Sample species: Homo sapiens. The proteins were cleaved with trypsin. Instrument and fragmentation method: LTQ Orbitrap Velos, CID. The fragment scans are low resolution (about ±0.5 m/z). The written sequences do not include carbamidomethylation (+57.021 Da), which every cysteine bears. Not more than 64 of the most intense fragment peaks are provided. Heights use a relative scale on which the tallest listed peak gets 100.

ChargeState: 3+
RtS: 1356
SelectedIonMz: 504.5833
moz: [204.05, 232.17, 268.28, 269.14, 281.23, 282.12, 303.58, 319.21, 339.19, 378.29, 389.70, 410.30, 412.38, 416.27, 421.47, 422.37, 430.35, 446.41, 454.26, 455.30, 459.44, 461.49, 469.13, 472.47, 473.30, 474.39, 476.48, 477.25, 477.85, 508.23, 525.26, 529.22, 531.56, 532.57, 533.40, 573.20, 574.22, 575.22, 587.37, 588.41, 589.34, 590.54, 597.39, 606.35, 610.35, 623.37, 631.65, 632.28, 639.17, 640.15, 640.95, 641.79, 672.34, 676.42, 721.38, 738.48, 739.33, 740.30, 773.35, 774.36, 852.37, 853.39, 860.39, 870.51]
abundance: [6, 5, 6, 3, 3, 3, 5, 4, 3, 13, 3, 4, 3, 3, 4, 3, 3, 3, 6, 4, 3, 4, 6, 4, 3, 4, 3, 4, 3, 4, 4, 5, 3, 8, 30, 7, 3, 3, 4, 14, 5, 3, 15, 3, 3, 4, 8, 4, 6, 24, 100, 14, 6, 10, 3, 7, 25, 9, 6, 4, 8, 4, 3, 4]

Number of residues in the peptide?
Length: 14 residues.

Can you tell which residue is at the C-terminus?
Residue: arginine (R).

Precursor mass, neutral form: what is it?
The expression (m/z − 1.00728) × 3 evaluates to 1510.728 Da.

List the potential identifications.
  CASQVGMTAPGTR[Label:13C(6)15N(4)]R[Label:13C(6)15N(4)] 0.99

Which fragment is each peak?
204.05 -> a2, 232.17 -> b2, 319.21 -> b3, 533.40 -> y10^2, 588.41 -> y5-H2O or y11-H2O^2, 597.39 -> y11^2, 606.35 -> y5, 640.95 -> y12^2, 676.42 -> y13^2

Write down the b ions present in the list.
b2 and b3.